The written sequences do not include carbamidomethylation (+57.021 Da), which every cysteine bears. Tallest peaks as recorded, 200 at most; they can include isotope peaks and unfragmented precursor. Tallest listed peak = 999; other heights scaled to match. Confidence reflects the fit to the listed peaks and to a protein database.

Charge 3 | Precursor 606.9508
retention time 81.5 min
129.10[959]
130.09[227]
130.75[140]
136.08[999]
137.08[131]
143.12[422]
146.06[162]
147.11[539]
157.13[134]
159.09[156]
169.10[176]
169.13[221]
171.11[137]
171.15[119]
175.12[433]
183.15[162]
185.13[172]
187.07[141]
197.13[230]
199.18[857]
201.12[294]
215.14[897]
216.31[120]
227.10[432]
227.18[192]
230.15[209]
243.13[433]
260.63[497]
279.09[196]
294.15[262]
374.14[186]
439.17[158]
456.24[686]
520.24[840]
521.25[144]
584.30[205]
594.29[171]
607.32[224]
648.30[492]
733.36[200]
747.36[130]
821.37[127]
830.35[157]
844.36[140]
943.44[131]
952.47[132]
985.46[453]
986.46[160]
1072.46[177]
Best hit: LEWDHYVEVGAPEM[Oxidation]K
Confidence in the match: high, 99%
Modifications: oxidation on M14
Formula: C82H119N19O26S
Calculated mass: 1817.8294 Da
Error: +0.6 ppm
Neutral mass: 1817.831 Da
Residues the ladder does not order: L1-E2, W3-Y6, G10-A11, P12-E13
Interpreted peaks: y1-H2O = 129.10, y1-NH3 = 130.09, Y immonium = 136.08, Y immonium 13C = 137.08, y1 = 147.11, W immonium = 159.09, int(AP) = 169.10, a2 = 215.14, int(PE) = 227.10, y2-CH4SO = 230.15, b2 = 243.13, y4²⁺ = 260.63, y2 = 294.15, int(PEM[Oxidation]) = 374.14, int(WDH) = 439.17, y4-CH4SO = 456.24, y4 = 520.24, y4 13C = 521.25, y6-CH4SO = 584.30, y6 = 648.30, y7 = 747.36, b6 = 844.36, b7 = 943.44, b8 = 1072.46

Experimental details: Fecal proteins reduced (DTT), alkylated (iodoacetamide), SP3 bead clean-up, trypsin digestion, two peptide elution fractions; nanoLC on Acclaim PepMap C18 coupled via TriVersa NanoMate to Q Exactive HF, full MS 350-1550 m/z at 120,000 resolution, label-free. Experimental condition: organism: human gut metagenome; material: feces. For digestion, trypsin was used. The instrument used was Q Exactive HF.